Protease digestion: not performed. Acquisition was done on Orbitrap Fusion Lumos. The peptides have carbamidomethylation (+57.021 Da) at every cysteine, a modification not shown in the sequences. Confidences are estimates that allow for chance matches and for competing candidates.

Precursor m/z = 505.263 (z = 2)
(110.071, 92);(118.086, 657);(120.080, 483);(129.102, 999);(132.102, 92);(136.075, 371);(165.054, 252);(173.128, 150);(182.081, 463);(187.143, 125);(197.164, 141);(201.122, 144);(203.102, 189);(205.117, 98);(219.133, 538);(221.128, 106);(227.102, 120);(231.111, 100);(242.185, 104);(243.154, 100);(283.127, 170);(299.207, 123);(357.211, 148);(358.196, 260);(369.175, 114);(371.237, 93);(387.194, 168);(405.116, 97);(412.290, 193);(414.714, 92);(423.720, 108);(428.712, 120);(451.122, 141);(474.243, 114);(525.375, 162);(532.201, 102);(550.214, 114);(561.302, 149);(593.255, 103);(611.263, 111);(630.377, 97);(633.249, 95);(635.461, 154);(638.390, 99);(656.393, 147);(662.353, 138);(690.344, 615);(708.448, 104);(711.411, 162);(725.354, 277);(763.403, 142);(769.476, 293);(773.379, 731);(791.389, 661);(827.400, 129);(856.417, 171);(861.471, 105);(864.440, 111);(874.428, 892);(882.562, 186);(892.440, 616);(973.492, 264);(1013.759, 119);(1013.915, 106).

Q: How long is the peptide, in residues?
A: The peptide is 9 residues long.

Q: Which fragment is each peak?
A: y_1 at 118.086 | imm F at 120.080 | y_2-H2O at 201.122 | int(TT) at 203.102 | y_2 at 219.133 | b_2 at 242.185 | b_3 at 357.211 | b_7-H2O^2 at 387.194 | b_5 at 561.302 | a_6 at 662.353 | b_6 at 690.344 | b_7-H2O at 773.379 | b_7 at 791.389 | a_8 at 864.440 | b_8-H2O at 874.428 | b_8 at 892.440

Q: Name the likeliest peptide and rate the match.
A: {"KLDFGETTV": "almost certain, 99%"}
Another precursor seems to contribute: KLLGKLPEL (2+), giving y_1 at 132.102 | y_3 at 358.196 | b_4 at 412.290 | y_6 at 656.393 | y_7 at 769.476 | y_8 at 882.562